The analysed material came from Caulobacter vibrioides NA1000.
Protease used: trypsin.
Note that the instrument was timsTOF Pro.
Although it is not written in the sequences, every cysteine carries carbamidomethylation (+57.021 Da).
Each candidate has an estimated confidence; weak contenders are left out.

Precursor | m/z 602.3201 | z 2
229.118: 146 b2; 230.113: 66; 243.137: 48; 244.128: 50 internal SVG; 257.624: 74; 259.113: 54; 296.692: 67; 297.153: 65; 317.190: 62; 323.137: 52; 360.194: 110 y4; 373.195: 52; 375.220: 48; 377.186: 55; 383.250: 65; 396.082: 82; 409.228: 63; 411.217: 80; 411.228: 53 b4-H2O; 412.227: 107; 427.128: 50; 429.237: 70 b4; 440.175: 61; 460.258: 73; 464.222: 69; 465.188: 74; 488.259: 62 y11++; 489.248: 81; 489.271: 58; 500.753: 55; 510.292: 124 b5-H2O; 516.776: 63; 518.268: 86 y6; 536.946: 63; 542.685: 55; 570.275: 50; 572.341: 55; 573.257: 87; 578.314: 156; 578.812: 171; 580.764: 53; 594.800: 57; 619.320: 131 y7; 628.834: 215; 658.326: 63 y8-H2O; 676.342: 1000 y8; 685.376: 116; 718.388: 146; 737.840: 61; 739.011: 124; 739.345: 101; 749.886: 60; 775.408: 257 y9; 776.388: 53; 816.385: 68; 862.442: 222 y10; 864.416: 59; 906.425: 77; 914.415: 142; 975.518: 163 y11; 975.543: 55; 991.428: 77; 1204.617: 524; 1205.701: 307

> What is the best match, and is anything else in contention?
DILSVGTSAGGAR - 99%